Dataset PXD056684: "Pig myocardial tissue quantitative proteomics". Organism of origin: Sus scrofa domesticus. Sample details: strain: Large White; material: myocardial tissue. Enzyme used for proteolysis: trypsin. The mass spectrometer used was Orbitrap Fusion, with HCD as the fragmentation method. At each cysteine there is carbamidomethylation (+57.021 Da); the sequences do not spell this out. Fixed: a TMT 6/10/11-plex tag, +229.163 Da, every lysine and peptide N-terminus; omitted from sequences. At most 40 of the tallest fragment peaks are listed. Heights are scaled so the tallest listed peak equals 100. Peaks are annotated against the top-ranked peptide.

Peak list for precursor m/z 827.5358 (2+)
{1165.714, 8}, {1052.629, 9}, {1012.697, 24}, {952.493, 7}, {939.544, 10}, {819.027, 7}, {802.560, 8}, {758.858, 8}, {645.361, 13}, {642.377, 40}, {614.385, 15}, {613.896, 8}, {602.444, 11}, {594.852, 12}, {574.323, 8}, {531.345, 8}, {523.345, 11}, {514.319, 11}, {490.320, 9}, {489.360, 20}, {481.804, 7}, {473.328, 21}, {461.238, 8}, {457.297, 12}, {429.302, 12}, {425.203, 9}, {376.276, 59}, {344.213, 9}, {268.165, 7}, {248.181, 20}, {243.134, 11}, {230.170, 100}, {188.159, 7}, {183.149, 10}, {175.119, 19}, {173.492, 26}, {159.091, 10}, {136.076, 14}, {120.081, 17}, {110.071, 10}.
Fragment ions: 376.276 = y1 | 489.360 = y2 | 602.444 = y3 | 802.560 = y5 | 1012.697 = y7 | 344.213 = b2 | 457.297 = b3 | 514.319 = b4 | 642.377 = b5 | 939.544 = b8 | 1052.629 = b9 | 1165.714 = b10 | 429.302 = a3 | 614.385 = a5 | 819.027 = parent-NH3^2 | 230.170 = tag ion
Proposed sequence: GGIGQPLSLLLK
Probability correct: 99%
Other contenders: nothing close
PTMs: only the fixed ones | Calculated monoisotopic mass: 1653.0595 Da | Mass error: -1.5 ppm | Cleavages seen: 9 of 11 | Cleavage: one end was not made by the enzyme